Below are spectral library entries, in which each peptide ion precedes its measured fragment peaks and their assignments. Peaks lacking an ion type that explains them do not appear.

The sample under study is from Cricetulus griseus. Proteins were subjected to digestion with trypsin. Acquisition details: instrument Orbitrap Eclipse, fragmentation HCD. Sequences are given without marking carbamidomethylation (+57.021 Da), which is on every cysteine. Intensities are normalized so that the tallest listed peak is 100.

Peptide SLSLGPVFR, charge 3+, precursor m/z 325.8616
112.087	3	immonium R-NH3
120.080	38	immonium F
157.109	2	y1-H2O
173.128	83	a2
175.118	20	y1
201.122	7	b2
322.191	2	y2
344.716	11	y6²⁺
379.227	3	y7-H2O²⁺
388.231	100	y7²⁺
421.257	2	y3
444.775	10	y8²⁺
518.307	3	y4
Conf.: strong, 85%

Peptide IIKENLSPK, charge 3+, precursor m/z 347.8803
129.102	100	y1-H2O
130.086	16	y1-NH3
147.113	37	y1
199.180	12	a2
244.164	30	y2
331.200	13	y3
399.721	16	y7-NH3²⁺
408.236	29	y7²⁺
464.779	35	y8²⁺
687.366	52	y6
815.462	16	y7
Conf.: very strong, 99%

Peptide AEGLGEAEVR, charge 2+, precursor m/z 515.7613
158.093	7	y1-NH3
173.092	64	a2
175.119	40	y1
201.087	78	b2
258.109	53	b3
274.187	18	y2
474.265	21	y4
603.310	12	y5
660.325	100	y6
773.418	12	y7
830.435	80	y8
Conf.: very strong, 99%